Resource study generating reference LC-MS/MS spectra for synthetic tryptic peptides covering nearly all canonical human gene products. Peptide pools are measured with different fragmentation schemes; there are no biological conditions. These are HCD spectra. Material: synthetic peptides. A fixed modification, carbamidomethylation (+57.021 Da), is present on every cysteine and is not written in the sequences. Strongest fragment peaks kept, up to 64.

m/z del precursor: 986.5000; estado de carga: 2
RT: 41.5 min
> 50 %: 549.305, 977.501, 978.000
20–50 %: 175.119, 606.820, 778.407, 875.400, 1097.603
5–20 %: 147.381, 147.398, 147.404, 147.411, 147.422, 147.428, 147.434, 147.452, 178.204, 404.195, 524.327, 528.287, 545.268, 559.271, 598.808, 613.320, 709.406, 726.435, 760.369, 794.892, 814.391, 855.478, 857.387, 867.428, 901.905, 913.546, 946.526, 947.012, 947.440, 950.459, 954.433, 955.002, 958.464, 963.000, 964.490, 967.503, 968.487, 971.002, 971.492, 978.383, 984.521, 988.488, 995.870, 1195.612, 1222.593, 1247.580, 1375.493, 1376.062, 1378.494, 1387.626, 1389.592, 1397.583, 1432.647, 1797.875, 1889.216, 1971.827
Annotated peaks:
  175.12 y(1) +R
  726.44 y(6)
  855.48 y(7) +E
  984.52 y(8) +E
  1097.60 y(9) +I
  549.31 y(9)++
  606.82 y(10)++ +D
  778.41 y(13)++ +TLE
  760.37 b(7)
  875.40 b(8) +D
  988.49 b(9) +I
  1797.88 b(16)
  524.33 y(4)-NH3
  709.41 y(6)-NH3
  967.50 y(8)-NH3
  1195.61 y(10)-NH3
  613.32 b(6)-H2O
  857.39 b(8)-H2O
  977.50 p-H2O++
  978.00 p-H2O++ M+1
Leading candidate: SSLETLEDIEENAPLRR
Chance of being right: 90%
PTMs: none; Mass error: -2.8 ppm; Share of listed intensity explained: 57%; Observed mass: 1970.985 Da